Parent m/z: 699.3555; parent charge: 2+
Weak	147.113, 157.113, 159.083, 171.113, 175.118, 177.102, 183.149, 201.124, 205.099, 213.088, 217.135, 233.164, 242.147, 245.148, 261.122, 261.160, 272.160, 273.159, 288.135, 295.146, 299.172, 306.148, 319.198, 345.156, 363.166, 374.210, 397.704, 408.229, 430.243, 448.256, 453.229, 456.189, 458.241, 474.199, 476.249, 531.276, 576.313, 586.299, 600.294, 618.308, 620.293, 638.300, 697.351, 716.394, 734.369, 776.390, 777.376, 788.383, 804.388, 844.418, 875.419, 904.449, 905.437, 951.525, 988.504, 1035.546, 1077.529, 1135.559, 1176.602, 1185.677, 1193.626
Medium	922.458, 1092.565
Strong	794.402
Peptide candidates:
  GFTGLQPPFFMR, confident
Mods: none; Chemical formula: C67H96N16O15S; Monoisotopic mass: 1396.6962 Da; Error: +0.2 ppm; Explained intensity: 69%; Bond coverage: 10 of 11; Observed mass: 1396.696 Da; Order not fixed by the main ion series: G1-F2
Peak annotations: 175.12 = y1; 453.23 = y3; 600.29 = y4; 697.35 = y5; 794.40 = y6; 397.70 = y6++; 922.46 = y7; 1035.55 = y8; 1193.63 = y10; 205.10 = b2; 306.15 = b3; 363.17 = b4; 476.25 = b5; 1092.57 = b10; 777.38 = y6-NH3; 905.44 = y7-NH3; 1176.60 = y10-NH3; 288.14 = b3-H2O; 345.16 = b4-H2O; 458.24 = b5-H2O; 586.30 = b6-H2O; 177.10 = a2; 448.26 = a5; 171.11 = int(GL); 272.16 = int(TGL); 295.15 = int(FF); 299.17 = int(GLQ); 620.29 = int(PPFFM)
Probably co-isolated: IFFIAWSPDTAK (2+, m/z 698.37): 147.11 = y1; 261.16 = b2; 319.20 = y3; 408.23 = b3; 531.28 = y5; 618.31 = y6; 804.39 = y7

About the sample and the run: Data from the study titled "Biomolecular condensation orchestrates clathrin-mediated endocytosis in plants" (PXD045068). Material from Arabidopsis thaliana was analysed. Conditions of this sample: strain: PSB-D; material: cell suspension culture. The digesting enzyme was trypsin. Source instrument: Q Exactive.